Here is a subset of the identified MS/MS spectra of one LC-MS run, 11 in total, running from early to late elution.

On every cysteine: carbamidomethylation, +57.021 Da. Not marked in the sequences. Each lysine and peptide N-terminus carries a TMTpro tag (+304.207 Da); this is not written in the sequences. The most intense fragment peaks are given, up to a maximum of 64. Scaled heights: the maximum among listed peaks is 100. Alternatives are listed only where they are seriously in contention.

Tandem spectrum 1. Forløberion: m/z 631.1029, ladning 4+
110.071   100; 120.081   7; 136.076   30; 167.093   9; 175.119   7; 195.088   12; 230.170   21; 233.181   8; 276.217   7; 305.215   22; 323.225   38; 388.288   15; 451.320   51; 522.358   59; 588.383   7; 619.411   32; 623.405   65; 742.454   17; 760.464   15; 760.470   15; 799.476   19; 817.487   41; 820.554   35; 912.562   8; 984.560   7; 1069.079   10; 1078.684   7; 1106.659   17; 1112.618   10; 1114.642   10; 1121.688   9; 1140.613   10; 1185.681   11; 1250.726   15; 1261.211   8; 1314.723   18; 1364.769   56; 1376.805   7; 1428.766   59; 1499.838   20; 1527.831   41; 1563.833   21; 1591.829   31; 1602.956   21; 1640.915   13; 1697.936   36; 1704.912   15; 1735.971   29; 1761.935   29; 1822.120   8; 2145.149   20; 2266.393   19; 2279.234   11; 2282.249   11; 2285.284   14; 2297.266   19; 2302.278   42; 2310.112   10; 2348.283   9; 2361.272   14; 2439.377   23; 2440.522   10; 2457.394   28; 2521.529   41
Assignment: M[+15.9949]KETAENYLGHTAK
Chance of being right: 99%
Ion assignments: 110.071 [imm H], 623.405 [y3], 1428.766 [b7], 522.358 [y2], 1364.769 [b7-CH4SO], 451.320 [y1], 1527.831 [b8-CH4SO], 817.487 [y5], 1697.936 [b10-CH4SO], 820.554 [b2-CH4SO], 1591.829 [b8], 136.076 [imm Y], 1761.935 [b10], 305.215 [whole tag], 1563.833 [a8], 799.476 [y5-H2O], 1314.723 [b6], 742.454 [y4-H2O], 1250.726 [b6-CH4SO], 760.464 [y4], 1704.912 [b9], 1640.915 [b9-CH4SO], 195.088 [GH internal], 1185.681 [b5], 1114.642 [b4], 167.093 [GH-CO internal], 1121.688 [b5-CH4SO], 912.562 [y6-H2O]

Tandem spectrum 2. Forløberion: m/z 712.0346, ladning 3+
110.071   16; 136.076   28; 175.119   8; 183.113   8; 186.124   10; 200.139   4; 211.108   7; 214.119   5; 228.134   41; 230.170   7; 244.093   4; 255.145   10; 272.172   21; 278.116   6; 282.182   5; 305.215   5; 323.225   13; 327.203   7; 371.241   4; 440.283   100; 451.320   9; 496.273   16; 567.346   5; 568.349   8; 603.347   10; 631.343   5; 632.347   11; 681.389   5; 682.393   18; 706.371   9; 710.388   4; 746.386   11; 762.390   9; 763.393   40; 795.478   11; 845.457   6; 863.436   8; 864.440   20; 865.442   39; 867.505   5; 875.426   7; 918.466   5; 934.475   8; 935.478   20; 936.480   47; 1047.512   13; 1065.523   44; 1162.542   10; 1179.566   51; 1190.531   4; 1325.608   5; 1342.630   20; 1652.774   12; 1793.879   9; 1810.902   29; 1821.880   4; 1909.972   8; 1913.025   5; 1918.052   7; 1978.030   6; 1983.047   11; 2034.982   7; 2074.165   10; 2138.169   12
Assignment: INVYYNEATGGNYVPR
Chance of being right: 90%
Ion assignments: 136.076 [imm Y], 272.172 [y2], 186.124 [y3²⁺], 255.145 [y2-NH3], 762.390 [y7], 863.436 [y8], 934.475 [y9], 175.119 [y1], 305.215 [whole tag], 371.241 [y3]

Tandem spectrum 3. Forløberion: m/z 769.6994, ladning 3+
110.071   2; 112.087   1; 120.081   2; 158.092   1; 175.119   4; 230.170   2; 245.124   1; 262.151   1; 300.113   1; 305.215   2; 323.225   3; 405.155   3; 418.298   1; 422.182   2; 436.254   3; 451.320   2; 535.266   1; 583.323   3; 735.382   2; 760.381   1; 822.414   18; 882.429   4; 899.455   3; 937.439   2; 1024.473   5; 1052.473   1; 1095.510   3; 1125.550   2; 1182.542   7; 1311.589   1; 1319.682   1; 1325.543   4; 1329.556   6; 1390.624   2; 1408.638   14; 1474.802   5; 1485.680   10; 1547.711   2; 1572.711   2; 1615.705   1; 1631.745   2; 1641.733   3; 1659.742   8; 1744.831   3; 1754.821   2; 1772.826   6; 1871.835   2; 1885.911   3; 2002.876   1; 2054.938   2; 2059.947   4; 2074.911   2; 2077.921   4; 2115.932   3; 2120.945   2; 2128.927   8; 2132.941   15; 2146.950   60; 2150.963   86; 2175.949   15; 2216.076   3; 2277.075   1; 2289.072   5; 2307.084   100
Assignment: MFCRPESASDSSLLCSR
Chance of being right: 99%
Ion assignments: 2307.084 [p], 822.414 [y7], 1408.638 [y13], 1485.680 [b10], 1659.742 [b12], 1182.542 [y11], 1772.826 [b13], 1024.473 [y9], 175.119 [y1], 882.429 [b4-NH3], 899.455 [b4], 1885.911 [b14], 2115.932 [b16-NH3], 1095.510 [y10], 1641.733 [b12-H2O], 583.323 [b2], 436.254 [b1], 405.155 [y3-NH3], 1744.831 [a13], 937.439 [y8], 1572.711 [b11], 1871.835 [y16], 1631.745 [a12], 1390.624 [y13-H2O], 120.081 [imm F], 1754.821 [b13-H2O], 305.215 [whole tag], 422.182 [y3], 735.382 [y6], 1125.550 [b6], 1547.711 [y14-NH3], 262.151 [y2], 112.087 [imm R-NH3], 535.266 [y4], 158.092 [y1-NH3], 1311.589 [y12], 245.124 [y2-NH3]

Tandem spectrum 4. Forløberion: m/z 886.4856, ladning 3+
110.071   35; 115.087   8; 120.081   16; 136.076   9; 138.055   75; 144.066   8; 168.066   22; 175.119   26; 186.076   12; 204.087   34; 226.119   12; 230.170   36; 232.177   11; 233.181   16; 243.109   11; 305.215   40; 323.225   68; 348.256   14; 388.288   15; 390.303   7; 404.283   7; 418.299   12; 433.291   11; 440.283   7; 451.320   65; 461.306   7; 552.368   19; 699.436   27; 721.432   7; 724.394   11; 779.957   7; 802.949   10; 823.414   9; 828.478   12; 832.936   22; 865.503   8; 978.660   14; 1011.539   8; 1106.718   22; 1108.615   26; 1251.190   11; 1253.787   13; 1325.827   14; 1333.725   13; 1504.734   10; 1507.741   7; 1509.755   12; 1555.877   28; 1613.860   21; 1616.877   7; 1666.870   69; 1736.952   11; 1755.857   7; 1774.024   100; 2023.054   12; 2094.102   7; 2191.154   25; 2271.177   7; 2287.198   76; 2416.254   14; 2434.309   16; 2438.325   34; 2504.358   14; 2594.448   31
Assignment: KQIQFADDM[+15.9949]QEFTK
Chance of being right: 90%
Ion assignments: 451.320 [y1], 305.215 [whole tag], 699.436 [y3], 1106.718 [b4], 552.368 [y2], 120.081 [imm F], 978.660 [b3], 1253.787 [b5], 828.478 [y4], 433.291 [b2²⁺]

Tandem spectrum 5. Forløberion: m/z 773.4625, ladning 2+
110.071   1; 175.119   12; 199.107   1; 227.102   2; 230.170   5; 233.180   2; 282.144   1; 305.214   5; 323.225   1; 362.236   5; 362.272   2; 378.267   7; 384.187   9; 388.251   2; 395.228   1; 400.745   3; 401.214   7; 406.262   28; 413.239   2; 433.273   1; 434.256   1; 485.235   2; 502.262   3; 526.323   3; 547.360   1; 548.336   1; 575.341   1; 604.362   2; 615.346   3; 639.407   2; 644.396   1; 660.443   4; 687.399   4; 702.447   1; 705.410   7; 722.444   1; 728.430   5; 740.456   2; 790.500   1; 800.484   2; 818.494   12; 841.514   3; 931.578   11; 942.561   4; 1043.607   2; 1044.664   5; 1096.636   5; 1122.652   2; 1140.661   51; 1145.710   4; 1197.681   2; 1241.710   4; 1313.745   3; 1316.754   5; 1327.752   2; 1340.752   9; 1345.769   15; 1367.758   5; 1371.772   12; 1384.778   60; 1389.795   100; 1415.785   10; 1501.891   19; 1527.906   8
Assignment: TPTTILLTPER
Chance of being right: 99%
Ion assignments: 1140.661 [y10], 406.262 [b1], 818.494 [b5], 175.119 [y1], 931.578 [b6], 384.187 [y3-NH3], 705.410 [b4], 401.214 [y3], 378.267 [a1], 305.214 [whole tag], 728.430 [y6], 1044.664 [b7], 687.399 [b4-H2O], 1145.710 [b8], 942.561 [y8], 502.262 [y4], 841.514 [y7], 615.346 [y5], 526.323 [PTTIL internal], 1043.607 [y9], 485.235 [y4-NH3], 639.407 [PTTILL internal], 413.239 [PTTI internal], 604.362 [b3], 800.484 [b5-H2O], 1122.652 [y10-H2O], 790.500 [a5]

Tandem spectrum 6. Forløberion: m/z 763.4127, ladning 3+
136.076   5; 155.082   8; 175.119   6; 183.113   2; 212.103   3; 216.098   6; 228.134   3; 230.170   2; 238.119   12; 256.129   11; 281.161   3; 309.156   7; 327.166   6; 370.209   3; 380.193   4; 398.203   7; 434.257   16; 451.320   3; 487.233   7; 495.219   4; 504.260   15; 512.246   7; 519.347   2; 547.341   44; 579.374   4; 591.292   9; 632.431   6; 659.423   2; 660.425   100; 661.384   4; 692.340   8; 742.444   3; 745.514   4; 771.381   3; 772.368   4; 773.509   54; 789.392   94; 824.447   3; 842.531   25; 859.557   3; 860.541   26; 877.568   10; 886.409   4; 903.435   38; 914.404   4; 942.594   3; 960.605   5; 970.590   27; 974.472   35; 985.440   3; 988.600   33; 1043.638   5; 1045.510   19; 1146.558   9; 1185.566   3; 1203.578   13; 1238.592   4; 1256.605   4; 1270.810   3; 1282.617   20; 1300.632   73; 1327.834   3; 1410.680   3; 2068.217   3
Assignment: ELLLSQPGTAANPTSPMTR
Chance of being right: 99%
Ion assignments: 660.425 [b3], 789.392 [y7], 1300.632 [y13], 773.509 [b4], 547.341 [b2], 903.435 [y8], 974.472 [y9], 988.600 [b6], 970.590 [b6-H2O], 860.541 [b5], 842.531 [b5-H2O], 1282.617 [y13-H2O], 1045.510 [y10], 434.257 [b1], 504.260 [y4], 1203.578 [y12], 238.119 [PGT-H2O internal], 256.129 [PGT internal], 1146.558 [y11], 591.292 [y5], 155.082 [PG internal], 692.340 [y6], 512.246 [PGTAAN internal], 487.233 [y4-NH3], 398.203 [PGTAA internal], 216.098 [SQ internal], 632.431 [a3], 175.119 [y1], 327.166 [PGTA internal], 960.605 [a6], 886.409 [y8-NH3], 772.368 [y7-NH3], 745.514 [a4], 1410.680 [y14-H2O], 212.103 [NP internal], 1185.566 [y12-H2O], 771.381 [y7-H2O], 519.347 [a2]

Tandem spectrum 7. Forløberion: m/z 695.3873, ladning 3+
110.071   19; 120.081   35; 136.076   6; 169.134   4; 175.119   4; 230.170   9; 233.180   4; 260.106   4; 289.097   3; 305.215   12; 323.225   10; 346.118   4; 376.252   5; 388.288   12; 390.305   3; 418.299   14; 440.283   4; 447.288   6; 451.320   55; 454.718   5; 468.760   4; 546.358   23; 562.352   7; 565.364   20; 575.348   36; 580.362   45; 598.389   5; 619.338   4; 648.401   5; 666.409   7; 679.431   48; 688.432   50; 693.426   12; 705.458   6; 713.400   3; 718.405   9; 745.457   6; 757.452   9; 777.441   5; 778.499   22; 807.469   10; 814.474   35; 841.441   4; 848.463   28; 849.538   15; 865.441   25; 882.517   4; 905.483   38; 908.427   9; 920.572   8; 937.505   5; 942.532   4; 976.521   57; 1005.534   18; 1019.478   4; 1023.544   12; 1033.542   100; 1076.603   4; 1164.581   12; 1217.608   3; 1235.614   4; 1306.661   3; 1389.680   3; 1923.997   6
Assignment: AAQLCGAGMAAVVEK
Chance of being right: 99%
Ion assignments: 1033.542 [b8], 976.521 [b7], 451.320 [y1], 688.432 [b4], 679.431 [y3], 580.362 [y2], 905.483 [b6], 575.348 [b3], 848.463 [b5], 778.499 [y4], 849.538 [y5], 305.215 [whole tag], 1164.581 [b9], 920.572 [y6], 562.352 [y2-H2O], 447.288 [b2], 376.252 [b1], 346.118 [CGAG internal], 1235.614 [b10], 260.106 [AGM internal], 1306.661 [b11], 1217.608 [b10-H2O], 289.097 [CGA internal]
Likely also present: IQFNESFAEM[+15.9949]NK [z=3] - 546.358 [b2], 565.364 [y2], 693.426 [b3], 807.469 [b4], 841.441 [y4], 1023.544 [b6]

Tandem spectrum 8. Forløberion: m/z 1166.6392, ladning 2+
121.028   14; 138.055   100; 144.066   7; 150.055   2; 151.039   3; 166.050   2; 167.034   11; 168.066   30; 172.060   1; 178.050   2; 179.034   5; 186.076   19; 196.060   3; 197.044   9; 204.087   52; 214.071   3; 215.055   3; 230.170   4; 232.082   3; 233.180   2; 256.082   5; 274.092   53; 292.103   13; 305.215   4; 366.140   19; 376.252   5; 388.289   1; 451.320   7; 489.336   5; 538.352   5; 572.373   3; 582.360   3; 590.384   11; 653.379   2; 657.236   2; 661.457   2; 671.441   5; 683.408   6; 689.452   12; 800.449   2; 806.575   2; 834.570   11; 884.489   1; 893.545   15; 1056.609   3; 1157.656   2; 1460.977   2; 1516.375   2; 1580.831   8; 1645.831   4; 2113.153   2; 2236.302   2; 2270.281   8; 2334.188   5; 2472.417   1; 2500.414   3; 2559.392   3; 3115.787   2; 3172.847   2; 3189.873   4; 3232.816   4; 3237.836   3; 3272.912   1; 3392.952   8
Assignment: ALTVPELTQQM[+15.9949]FDSK
Chance of being right: 90%
Ion assignments: 689.452 [b4], 590.384 [b3], 451.320 [y1], 538.352 [y2], 671.441 [b4-H2O], 376.252 [b1], 489.336 [b2], 305.215 [whole tag], 572.373 [b3-H2O], 661.457 [a4], 800.449 [y4], 653.379 [y3]

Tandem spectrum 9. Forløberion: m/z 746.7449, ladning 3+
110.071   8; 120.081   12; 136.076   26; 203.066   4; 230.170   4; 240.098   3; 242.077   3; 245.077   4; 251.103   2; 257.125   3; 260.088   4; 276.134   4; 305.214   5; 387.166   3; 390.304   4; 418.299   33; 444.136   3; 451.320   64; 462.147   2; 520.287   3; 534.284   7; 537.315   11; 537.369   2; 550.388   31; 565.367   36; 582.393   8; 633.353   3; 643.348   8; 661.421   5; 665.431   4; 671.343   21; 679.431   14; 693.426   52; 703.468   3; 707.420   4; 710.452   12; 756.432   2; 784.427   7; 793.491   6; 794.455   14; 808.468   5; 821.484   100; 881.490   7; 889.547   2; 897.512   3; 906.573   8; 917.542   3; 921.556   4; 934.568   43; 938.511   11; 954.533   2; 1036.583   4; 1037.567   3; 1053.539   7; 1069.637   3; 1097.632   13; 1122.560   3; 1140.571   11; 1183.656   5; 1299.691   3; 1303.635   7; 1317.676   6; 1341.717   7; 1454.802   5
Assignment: DNHLLGTFDLTGIPPAPR
Chance of being right: 99%
Ion assignments: 671.343 [b3], 120.081 [imm F], 537.315 [y5], 110.071 [imm H], 643.348 [a3], 784.427 [b4], 1341.717 [y13], 534.284 [b2], 1317.676 [b9], 808.468 [y8], 1183.656 [y11], 305.214 [whole tag], 1454.802 [y14], 921.556 [y9], 1036.583 [y10], 707.420 [y7], 1037.567 [b7-H2O], 897.512 [b5], 520.287 [y5-NH3], 954.533 [b6], 756.432 [a4]
Likely also present: LFQQIYSDGSDEVK [z=3] - 451.320 [y1], 550.388 [y2], 565.367 [b2], 679.431 [y3], 693.426 [b3], 794.455 [y4], 821.484 [b4], 881.490 [y5], 934.568 [b5], 938.511 [y6], 1053.539 [y7], 1097.632 [b6], 1140.571 [y8], 1299.691 [b8], 1303.635 [y9]

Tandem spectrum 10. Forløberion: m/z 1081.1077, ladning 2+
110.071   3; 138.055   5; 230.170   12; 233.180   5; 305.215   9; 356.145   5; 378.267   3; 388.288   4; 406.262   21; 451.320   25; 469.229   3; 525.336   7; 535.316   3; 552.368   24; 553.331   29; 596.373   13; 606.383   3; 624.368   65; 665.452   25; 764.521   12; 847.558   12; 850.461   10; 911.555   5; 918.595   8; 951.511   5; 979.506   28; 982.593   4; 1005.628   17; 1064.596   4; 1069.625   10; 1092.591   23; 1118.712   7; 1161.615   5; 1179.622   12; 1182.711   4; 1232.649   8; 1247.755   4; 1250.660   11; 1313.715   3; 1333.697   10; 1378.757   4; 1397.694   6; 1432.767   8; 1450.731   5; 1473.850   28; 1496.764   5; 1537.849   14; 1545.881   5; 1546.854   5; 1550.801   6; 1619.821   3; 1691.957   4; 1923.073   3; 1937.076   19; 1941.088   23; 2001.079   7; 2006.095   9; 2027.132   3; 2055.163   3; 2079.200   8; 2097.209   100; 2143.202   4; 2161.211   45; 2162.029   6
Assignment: TFAPEEISAM[+15.9949]VLTK
Chance of being right: 99%
Ion assignments: 624.368 [b3], 2161.211 [p], 553.331 [b2], 1473.850 [y11-CH4SO], 979.506 [b6], 665.452 [y3], 451.320 [y1], 552.368 [y2], 1092.591 [b7], 406.262 [b1], 1005.628 [y7-CH4SO], 1537.849 [y11], 596.373 [a3], 847.558 [y5-CH4SO], 764.521 [y4], 1179.622 [b8], 1250.660 [b9], 1069.625 [y7], 850.461 [b5], 1333.697 [b10-CH4SO], 305.215 [whole tag], 1432.767 [b11-CH4SO], 1232.649 [b9-H2O], 918.595 [y6-CH4SO], 525.336 [a2], 1118.712 [y8-CH4SO], 1397.694 [b10], 911.555 [y5], 1496.764 [b11], 356.145 [PEE internal], 1161.615 [b8-H2O], 951.511 [a6], 1064.596 [a7], 982.593 [y6], 1247.755 [y9-CH4SO], 1182.711 [y8], 1691.957 [y13-CH4SO], 535.316 [y7²⁺], 469.229 [PEEI internal], 378.267 [a1]

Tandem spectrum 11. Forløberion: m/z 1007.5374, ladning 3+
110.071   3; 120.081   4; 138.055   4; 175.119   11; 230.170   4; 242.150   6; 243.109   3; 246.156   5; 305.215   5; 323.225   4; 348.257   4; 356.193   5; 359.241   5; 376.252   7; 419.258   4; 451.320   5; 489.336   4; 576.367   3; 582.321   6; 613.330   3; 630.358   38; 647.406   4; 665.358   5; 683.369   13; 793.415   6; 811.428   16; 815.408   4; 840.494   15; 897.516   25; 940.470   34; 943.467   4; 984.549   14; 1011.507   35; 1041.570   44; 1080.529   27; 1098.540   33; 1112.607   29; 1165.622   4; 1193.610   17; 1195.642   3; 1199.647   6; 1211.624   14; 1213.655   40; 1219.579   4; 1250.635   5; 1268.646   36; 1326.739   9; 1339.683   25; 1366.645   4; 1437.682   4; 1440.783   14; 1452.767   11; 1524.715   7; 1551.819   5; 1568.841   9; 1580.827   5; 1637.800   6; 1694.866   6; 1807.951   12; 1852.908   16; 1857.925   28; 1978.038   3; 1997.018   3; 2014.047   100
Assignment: NYTQEASLGALQNLTAGSGPIPTSVAR
Chance of being right: 99%
Ion assignments: 1041.570 [y11], 1213.655 [y13], 630.358 [y6], 1268.646 [b9], 1011.507 [b6], 940.470 [b5], 1098.540 [b7], 1112.607 [y12], 1080.529 [b7-H2O], 897.516 [y9], 1339.683 [b10], 1193.610 [b8-H2O], 811.428 [b4], 840.494 [y8], 1440.783 [y15], 984.549 [y10], 1211.624 [b8], 683.369 [b3], 1807.951 [b14], 1452.767 [b11], 175.119 [y1], 1326.739 [y14], 1568.841 [y16], 1694.866 [b13], 242.150 [LQ internal], 793.415 [b4-H2O], 582.321 [b2], 246.156 [y2], 1580.827 [b12], 356.193 [LQN internal], 665.358 [b3-H2O], 1250.635 [b9-H2O], 1551.819 [y16-NH3], 305.215 [whole tag], 419.258 [b1], 243.109 [QN internal], 1195.642 [y13-H2O], 613.330 [y6-NH3]

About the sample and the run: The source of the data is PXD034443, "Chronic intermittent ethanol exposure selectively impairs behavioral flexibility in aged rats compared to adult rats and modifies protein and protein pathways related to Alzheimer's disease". This one is from Rattus norvegicus. Protease: trypsin. The instrument was Q Exactive HF.